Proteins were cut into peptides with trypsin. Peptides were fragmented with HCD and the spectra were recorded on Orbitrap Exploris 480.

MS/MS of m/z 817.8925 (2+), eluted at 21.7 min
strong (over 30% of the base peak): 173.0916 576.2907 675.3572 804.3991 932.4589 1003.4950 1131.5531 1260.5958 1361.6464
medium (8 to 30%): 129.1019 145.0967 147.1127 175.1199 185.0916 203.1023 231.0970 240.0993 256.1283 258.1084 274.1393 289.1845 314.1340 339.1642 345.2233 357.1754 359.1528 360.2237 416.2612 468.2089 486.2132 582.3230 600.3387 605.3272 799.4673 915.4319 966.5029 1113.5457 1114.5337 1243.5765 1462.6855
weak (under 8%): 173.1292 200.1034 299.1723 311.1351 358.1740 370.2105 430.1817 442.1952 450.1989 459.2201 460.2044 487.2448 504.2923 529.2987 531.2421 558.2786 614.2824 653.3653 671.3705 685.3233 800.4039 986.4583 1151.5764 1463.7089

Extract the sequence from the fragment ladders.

The precursor ion at m/z 817.8925 carries charge 2+, so its neutral mass is 1633.770 Da.

y fragments, read from the C-terminus, starting with one water and one proton (19.018):
y1 175.1199: +156.1021 = R
y3 345.2233: +170.1034 = possibly A + V, or G + L/I
y4 416.2612: +71.0379 = A
y5 576.2907: +160.0295 = C(+57.02)
y6 675.3572: +99.0665 = V
y7 804.3991: +129.0419 = E
y8 932.4589: +128.0598 = Q
y9 1003.4950: +71.0361 = A
y10 1131.5531: +128.0581 = Q
y11 1260.5958: +129.0427 = E
y12 1361.6464: +101.0506 = T
y13 1462.6855: +101.0391 = T
Step from the last y ion to MH+: 172.09 = possibly A + T

b ladder, starting at 1.007 for a proton, read from the N-terminus:
b2 173.0916: +172.0843 = possibly A + T
b3 274.1393: +101.0477 = T

What the steps support is [gap 172.0843]TTEQAQEVC(+57.02)A[gap 170.1034]R; they leave the rest open.

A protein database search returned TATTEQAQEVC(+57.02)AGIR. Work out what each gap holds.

TA weighs 172.085, for the gap of 172.0843.
GI weighs 170.106, for the gap of 170.1034.
Peptide mass: 1633.773 Da (calculated).

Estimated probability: 99%
Fragment annotation: 1003.4950 [y9]; 932.4589 [y8]; 1131.5531 [y10]; 173.0916 [b2]; 804.3991 [y7]; 1260.5958 [y11]; 576.2907 [y5]; 675.3572 [y6]; 1361.6464 [y12]; 175.1199 [y1]; 185.0916 [int(TT-H2O)]; 145.0967 [a2]; 1114.5337 [y10-NH3]; 357.1754 [b4-H2O]; 345.2233 [y3]; 256.1283 [b3-H2O]; 274.1393 [b3]; 203.1023 [int(TT)]; 915.4319 [y8-NH3]; 416.2612 [y4]; 486.2132 [b5-H2O]; 1462.6855 [y13]; 359.1528 [int(TEQ)]; 231.0970 [int(TE)]; 1243.5765 [y11-NH3]; 1113.5457 [y10-H2O]; 258.1084 [int(EQ)]; 240.0993 [int(EQ-H2O)]; 200.1034 [int(QA)]; 460.2044 [int(TTEQ)]; 614.2824 [b6-H2O]